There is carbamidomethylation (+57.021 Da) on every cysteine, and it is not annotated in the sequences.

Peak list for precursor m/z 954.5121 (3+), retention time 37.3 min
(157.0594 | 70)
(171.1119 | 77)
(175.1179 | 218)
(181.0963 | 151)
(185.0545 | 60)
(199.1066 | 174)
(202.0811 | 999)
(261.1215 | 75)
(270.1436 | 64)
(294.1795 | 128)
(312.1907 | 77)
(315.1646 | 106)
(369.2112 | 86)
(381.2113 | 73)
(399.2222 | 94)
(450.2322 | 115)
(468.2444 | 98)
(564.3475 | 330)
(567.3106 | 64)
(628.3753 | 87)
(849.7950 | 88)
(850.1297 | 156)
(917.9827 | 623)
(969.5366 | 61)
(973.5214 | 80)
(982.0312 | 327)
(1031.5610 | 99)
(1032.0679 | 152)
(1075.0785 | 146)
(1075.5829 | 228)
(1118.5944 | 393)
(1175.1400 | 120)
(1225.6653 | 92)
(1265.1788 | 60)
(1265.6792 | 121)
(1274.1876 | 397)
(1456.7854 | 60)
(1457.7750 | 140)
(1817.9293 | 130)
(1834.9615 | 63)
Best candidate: SNIPTISSVKPYTPLELEGRDLYIR
ID confidence: highly likely
Formula: C129H209N33O40 | Theoretical neutral mass: 2860.5335 Da | Precursor error: -6.6 ppm | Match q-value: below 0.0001 | Protein's organism: Flavobacterium johnsoniae | Order taken from the database: S1-N2, P11-D21, L22-I24
Fragment ions:
(157.0594 | 70) ?
(171.1119 | 77) internal-PT-28
(175.1179 | 218) y1
(181.0963 | 151) internal-PT-18
(185.0545 | 60) b2-17
(199.1066 | 174) internal-PT
(202.0811 | 999) b2
(261.1215 | 75) internal-PY
(270.1436 | 64) ?
(294.1795 | 128) internal-IPT-18
(312.1907 | 77) internal-IPT
(315.1646 | 106) b3
(369.2112 | 86) ?
(381.2113 | 73) ?
(399.2222 | 94) internal-PTIS
(450.2322 | 115) ?
(468.2444 | 98) ?
(564.3475 | 330) y4
(567.3106 | 64) ?
(628.3753 | 87) ?
(849.7950 | 88) y22^3+
(850.1297 | 156) y22^3+ iso1
(917.9827 | 623) y15^2+
(969.5366 | 61) ?
(973.5214 | 80) y16-17^2+
(982.0312 | 327) y16^2+
(1031.5610 | 99) y17^2+
(1032.0679 | 152) y17^2+ iso1
(1075.0785 | 146) y18^2+
(1075.5829 | 228) y18^2+ iso1
(1118.5944 | 393) y19^2+
(1175.1400 | 120) y20^2+
(1225.6653 | 92) y21^2+
(1265.1788 | 60) y22-18^2+
(1265.6792 | 121) y22-17^2+
(1274.1876 | 397) y22^2+
(1456.7854 | 60) ?
(1457.7750 | 140) ?
(1817.9293 | 130) y15-17
(1834.9615 | 63) y15

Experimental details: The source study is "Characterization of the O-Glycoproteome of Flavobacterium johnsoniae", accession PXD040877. The sample was taken from Flavobacterium johnsoniae UW101. The protease here was trypsin. MS/MS acquired on Orbitrap Fusion Lumos.